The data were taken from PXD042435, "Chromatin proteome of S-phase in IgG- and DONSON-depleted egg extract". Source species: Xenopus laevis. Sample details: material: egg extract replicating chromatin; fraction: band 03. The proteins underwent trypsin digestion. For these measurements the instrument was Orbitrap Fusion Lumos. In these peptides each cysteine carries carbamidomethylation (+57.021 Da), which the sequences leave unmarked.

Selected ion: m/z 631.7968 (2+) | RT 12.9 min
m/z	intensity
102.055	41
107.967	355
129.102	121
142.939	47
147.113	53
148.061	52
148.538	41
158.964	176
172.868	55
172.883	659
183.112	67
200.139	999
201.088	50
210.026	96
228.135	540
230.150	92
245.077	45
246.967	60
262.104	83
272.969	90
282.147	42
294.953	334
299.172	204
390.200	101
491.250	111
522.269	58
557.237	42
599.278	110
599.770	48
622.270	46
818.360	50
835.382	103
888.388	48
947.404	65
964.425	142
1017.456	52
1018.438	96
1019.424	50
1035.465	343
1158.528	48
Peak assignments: y1 +E = 148.061, y2 +N = 262.104, y3 +K = 390.200, y4 +T = 491.250, y7 +NTE = 835.382, y8 +E = 964.425, y9 +A = 1035.465, b2 +NL = 228.135, b3 +A = 299.172, y2-NH3 = 245.077, y7-NH3 = 818.360, y8-NH3 = 947.404, y9-H2O = 1017.456, y9-NH3 = 1018.438, b3-NH3 = 282.147, a2 = 200.139, AE internal = 201.088, TK internal = 230.150, imm E = 102.055
Possible identities:
  NLAENTETKNE (very strong)
Mods: none
Chemical formula: C50H83N15O23
Matched intensity: 55%
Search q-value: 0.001
Neutral mass: 1261.579 Da
Order not shown by the fragments: N1-L2, N5-E7